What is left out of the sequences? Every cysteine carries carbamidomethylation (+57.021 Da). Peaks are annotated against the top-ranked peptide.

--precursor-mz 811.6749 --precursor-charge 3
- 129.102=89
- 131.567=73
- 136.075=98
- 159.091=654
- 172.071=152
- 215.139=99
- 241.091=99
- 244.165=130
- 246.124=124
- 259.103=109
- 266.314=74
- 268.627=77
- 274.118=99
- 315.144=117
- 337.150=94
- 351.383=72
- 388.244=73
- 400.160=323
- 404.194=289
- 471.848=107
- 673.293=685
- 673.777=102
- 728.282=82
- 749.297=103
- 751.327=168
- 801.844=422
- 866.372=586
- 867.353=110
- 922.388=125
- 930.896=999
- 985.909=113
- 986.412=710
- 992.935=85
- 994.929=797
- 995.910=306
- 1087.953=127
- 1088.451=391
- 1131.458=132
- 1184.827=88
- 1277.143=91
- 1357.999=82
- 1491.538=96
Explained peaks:
- 129.102: y1-H2O
- 159.091: W immonium
- 172.071: b2
- 241.091: b3-H2O
- 244.165: y2
- 246.124: internal-SW-CO
- 259.103: b3
- 274.118: internal-SW
- 315.144: internal-WQ
- 337.150: y6++
- 404.194: y3
- 673.293: y6
- 751.327: y14++
- 801.844: y15++
- 866.372: y16++
- 922.388: y17-NH3++
- 930.896: y17++
- 985.909: y18-H2O++
- 986.412: y18-NH3++
- 994.929: y18++
- 1087.953: y19++
Best hit: GNSWQEETRPGCGATEPGDCPK
Match confidence: 90%
Other possibilities: none found
Elemental formula: C98H149N31O38S2
Calculated mass: 2432.0121 Da
From protein: IgGFc-binding protein (FCGBP, Q9Y6R7)
Location: 1029-1050
Species: Homo sapiens
Residues whose order the peaks leave open: G1-N2, R9-E16, P17-D19, P21-K22

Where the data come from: Organism(s): Homo sapiens. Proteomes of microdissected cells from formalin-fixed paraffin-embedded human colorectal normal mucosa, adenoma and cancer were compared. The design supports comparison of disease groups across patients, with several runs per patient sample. Conditions of this sample: material: colorectal tissue, microdissected cells (FFPE); clinical group: normal mucosa. Fragmentation = HCD.